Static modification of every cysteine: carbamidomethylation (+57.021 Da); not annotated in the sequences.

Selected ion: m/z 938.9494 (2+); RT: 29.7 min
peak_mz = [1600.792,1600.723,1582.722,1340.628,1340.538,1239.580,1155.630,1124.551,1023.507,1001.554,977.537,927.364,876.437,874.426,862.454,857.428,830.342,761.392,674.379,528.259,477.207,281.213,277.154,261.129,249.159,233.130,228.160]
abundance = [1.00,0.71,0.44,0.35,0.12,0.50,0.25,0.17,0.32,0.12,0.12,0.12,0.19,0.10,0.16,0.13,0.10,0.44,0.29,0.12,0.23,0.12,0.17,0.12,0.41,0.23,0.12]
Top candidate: YLPYTDTFDSPLTSEK - high, 99%
Modifications: none
Molecular formula: C86H125N17O30
Calculated monoisotopic mass: 1875.8778 Da
Cleavages seen: 9 of 15
Precursor neutral mass: 1875.884 Da
Marked peaks: y6 (674.379) | y7 (761.392) | y8 (876.437) | y9 (1023.507) | y10 (1124.551) | y11 (1239.580) | y12 (1340.628) | y14 (1600.723) | y15²⁺ (857.428) | b2 (277.154) | y14-H2O (1582.722) | a2 (249.159)

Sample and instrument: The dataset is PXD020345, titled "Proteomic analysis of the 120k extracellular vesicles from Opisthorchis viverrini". The sample comes from Opisthorchis viverrini. Sample conditions: material: 120k extracellular vesicles from adult worm excretory/secretory products; medium: RPMI 1640 with 1% glucose; fraction: gel slice 2. Protease for the digest: trypsin. Mass spectrometer: TripleTOF 6600.